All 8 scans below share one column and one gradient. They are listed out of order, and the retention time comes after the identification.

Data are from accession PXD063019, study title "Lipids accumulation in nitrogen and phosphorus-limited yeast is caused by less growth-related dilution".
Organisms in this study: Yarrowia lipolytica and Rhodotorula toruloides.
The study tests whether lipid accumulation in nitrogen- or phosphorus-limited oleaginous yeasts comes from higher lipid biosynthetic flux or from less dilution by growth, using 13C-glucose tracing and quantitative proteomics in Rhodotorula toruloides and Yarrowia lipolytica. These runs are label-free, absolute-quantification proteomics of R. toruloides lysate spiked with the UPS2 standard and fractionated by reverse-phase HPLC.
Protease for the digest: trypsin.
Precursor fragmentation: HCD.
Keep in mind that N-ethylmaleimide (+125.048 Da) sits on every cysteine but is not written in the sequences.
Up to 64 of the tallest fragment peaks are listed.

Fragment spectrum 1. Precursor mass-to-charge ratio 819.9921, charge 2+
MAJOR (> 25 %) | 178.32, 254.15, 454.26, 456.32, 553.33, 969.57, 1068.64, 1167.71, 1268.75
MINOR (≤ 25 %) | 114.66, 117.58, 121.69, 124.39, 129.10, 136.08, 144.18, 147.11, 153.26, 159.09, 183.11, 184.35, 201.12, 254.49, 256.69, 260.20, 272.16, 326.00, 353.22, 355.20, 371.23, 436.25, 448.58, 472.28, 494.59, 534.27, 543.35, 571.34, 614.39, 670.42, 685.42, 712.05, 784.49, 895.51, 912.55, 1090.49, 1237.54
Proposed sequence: VTAVTVVGQVAASPVLK (confidence 99%)
Identified fragments:
  129.10 y1-H2O
  147.11 y1
  183.11 b2-H2O
  201.12 b2
  254.15 b3-H2O
  260.20 y2
  272.16 b3
  353.22 b4-H2O
  355.20 internal-ASPV
  371.23 b4
  454.26 b5-H2O
  456.32 y4
  472.28 b5
  543.35 y5
  553.33 b6-H2O
  571.34 b6
  614.39 y6
  670.42 b7
  685.42 y7
  784.49 y8
  912.55 y9
  969.57 y10
  1068.64 y11
  1167.71 y12
  1268.75 y13
Retention time: 71.1 min

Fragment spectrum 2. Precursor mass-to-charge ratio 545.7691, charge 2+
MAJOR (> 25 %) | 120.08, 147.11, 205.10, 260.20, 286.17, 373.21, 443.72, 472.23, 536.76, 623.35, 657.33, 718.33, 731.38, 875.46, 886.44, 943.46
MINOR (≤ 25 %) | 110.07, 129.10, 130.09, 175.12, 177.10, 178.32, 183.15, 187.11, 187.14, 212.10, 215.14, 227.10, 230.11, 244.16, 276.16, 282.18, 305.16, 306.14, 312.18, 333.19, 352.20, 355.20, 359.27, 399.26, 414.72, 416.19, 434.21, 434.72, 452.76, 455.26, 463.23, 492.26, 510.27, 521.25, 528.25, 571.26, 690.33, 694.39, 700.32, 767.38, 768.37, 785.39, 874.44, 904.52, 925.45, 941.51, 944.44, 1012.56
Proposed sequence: FGTQFHPEK (confidence 99%)
Identified fragments:
  110.07 immonium H
  120.08 immonium F
  129.10 y1-H2O
  130.09 y1-NH3
  147.11 y1
  177.10 a2
  205.10 b2
  212.10 internal-TQ-H2O
  227.10 internal-PE
  230.11 internal-TQ
  276.16 y2
  306.14 b3
  355.20 y3-H2O
  373.21 y3
  416.19 b4-H2O
  434.72 y7-H2O++
  443.72 y7++
  463.23 y8-H2O++
  472.23 y8++
  492.26 y4-H2O
  510.27 y4
  536.76 parent-H2O++
  657.33 y5
  690.33 a6
  700.32 b6-H2O
  718.33 b6
  767.38 y6-H2O
  768.37 y6-NH3
  785.39 y6
  886.44 y7
  925.45 y8-H2O
  943.46 y8
Retention time: 40.8 min

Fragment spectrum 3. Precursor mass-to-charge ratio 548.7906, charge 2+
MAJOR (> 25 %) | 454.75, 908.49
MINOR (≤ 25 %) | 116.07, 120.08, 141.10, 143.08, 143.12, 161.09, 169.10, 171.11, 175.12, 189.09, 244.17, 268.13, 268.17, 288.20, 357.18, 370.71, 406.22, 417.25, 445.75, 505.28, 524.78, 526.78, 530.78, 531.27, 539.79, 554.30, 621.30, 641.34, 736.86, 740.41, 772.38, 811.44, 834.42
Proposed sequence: STPAVSHEIR (confidence 99%)
Identified fragments:
  141.10 internal-PA-CO
  143.12 internal-AV-CO
  161.09 a2
  169.10 internal-PA
  171.11 internal-AV
  175.12 y1
  189.09 b2
  268.13 b3-H2O
  268.17 internal-PAV
  288.20 y2
  357.18 b4
  370.71 y6++
  406.22 y7++
  417.25 y3
  445.75 y8-H2O++
  454.75 y8++
  505.28 y9++
  539.79 parent-H2O++
  554.30 y4
  621.30 internal-PAVSHE
  641.34 y5
  740.41 y6
  811.44 y7
  908.49 y8
Retention time: 55.9 min

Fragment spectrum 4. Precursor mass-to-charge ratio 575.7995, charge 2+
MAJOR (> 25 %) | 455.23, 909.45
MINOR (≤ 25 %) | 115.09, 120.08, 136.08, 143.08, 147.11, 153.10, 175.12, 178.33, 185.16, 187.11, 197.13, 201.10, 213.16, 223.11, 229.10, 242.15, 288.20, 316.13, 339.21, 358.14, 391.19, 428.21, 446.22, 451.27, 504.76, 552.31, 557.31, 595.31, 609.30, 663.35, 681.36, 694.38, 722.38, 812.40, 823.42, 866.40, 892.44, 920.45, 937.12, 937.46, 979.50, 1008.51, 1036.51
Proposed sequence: AAVPMETYLR (confidence 99%)
Identified fragments:
  115.09 a2
  136.08 immonium Y
  143.08 b2
  175.12 y1
  197.13 internal-VP
  201.10 internal-PM-CO
  229.10 internal-PM
  242.15 b3
  288.20 y2
  339.21 b4
  358.14 internal-PME
  446.22 y7-H2O++
  451.27 y3
  455.23 y7++
  504.76 y8++
  552.31 y4
  663.35 y5-H2O
  681.36 y5
  812.40 y6
  892.44 y7-NH3
  909.45 y7
  1008.51 y8
Retention time: 54.9 min

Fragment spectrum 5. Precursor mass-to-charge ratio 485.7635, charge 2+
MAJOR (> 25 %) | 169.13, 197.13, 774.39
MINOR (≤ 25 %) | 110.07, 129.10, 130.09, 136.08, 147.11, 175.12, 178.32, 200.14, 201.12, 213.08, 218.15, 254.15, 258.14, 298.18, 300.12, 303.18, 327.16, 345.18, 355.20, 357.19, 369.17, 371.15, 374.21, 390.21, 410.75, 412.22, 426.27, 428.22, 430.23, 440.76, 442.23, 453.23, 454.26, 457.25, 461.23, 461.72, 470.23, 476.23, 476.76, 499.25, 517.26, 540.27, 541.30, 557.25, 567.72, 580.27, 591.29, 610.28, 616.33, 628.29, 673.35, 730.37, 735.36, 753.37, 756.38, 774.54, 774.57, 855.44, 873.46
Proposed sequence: PVTGVSPDAK (confidence 99%)
Identified fragments:
  129.10 y1-H2O
  130.09 y1-NH3
  147.11 y1
  169.13 a2
  197.13 b2
  200.14 y2-H2O
  201.12 y2-NH3
  213.08 internal-PD
  218.15 y2
  258.14 internal-VTG
  298.18 b3
  300.12 internal-SPD
  345.18 internal-TGVS
  355.20 b4
  371.15 internal-SPDA
  412.22 y4-H2O
  426.27 a5
  430.23 y4
  454.26 b5
  476.76 parent-H2O++
  499.25 y5-H2O
  517.26 y5
  541.30 b6
  616.33 y6
  673.35 y7
  735.36 b8-H2O
  753.37 b8
  756.38 y8-H2O
  774.39 y8
  873.46 y9
Retention time: 22.4 min

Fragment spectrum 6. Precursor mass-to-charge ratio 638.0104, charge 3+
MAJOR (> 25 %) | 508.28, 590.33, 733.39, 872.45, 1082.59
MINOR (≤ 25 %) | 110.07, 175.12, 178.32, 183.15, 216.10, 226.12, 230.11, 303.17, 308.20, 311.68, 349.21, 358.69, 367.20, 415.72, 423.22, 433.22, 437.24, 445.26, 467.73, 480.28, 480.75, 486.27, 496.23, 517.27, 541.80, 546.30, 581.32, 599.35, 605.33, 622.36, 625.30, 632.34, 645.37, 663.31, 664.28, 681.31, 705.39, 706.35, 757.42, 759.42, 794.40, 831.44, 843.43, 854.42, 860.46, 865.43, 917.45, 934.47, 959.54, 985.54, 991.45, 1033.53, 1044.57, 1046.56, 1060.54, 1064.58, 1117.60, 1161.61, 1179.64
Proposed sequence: PPLEAPQPPIDGTLHTTK (confidence 99%)
Identified fragments:
  110.07 immonium H
  226.12 internal-PQ
  308.20 b3
  349.21 y3
  423.22 internal-PPID
  437.24 b4
  480.28 a5
  486.27 y4
  508.28 b5
  541.80 y10++
  581.32 y11-H2O++
  590.33 y11++
  599.35 y5
  605.33 b6
  632.34 parent-NH3+++
  705.39 a7
  733.39 b7
  757.42 y7
  794.40 y15-NH3++
  872.45 y8
  985.54 y9
  1064.58 y10-H2O
  1082.59 y10
  1179.64 y11
Retention time: 58.3 min

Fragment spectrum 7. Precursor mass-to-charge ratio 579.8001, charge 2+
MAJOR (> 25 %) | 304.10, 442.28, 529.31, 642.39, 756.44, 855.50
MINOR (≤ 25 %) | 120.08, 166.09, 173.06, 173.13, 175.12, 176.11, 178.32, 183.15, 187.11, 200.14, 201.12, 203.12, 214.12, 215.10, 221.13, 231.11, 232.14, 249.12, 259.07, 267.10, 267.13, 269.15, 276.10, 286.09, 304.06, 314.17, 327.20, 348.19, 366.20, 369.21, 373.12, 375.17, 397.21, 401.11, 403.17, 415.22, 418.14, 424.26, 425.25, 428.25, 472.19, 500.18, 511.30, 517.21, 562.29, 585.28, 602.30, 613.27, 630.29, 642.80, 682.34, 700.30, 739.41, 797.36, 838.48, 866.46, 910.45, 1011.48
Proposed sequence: N[+0.9840]GMVNISPIGR (confidence 98%)
Identified fragments:
  173.06 b2
  173.13 internal-IS-CO
  175.12 y1
  201.12 internal-IS
  203.12 internal-MV-CO
  214.12 internal-VN
  231.11 internal-MV
  232.14 y2
  276.10 a3
  286.09 b3-H2O
  304.10 b3
  327.20 internal-VNI
  375.17 a4
  403.17 b4
  424.26 y4-H2O
  425.25 y4-NH3
  428.25 y8++
  442.28 y4
  500.18 b5-NH3
  511.30 y5-H2O
  517.21 b5
  529.31 y5
  602.30 a6
  613.27 b6-NH3
  630.29 b6
  642.39 y6
  700.30 b7-NH3
  739.41 y7-NH3
  756.44 y7
  838.48 y8-NH3
  855.50 y8
Retention time: 57.5 min

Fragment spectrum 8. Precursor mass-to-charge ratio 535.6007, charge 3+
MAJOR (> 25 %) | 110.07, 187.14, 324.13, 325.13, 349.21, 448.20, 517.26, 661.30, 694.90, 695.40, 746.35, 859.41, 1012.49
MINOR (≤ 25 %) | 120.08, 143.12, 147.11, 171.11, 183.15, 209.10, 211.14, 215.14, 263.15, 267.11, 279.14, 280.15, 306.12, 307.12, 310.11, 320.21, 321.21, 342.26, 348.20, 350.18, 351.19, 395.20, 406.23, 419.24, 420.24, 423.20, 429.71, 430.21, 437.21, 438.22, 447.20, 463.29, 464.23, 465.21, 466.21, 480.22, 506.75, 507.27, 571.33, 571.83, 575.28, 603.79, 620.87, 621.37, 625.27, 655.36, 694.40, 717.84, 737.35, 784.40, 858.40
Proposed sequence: LGLN[+0.9840]GHPMEFLGYR (confidence 99%)
Identified fragments:
  110.07 immonium H
  120.08 immonium F
  143.12 a2
  171.11 b2
  310.11 internal-N[+0.9840]GH
  395.20 y3
  423.20 internal-LN[+0.9840]GH
  506.75 y8++
  575.28 y9++
  603.79 y10++
  655.36 y5
  661.30 y11++
  717.84 y12++
  737.35 y13-H2O++
  746.35 y13++
  784.40 y6
  1012.49 y8
Retention time: 71.4 min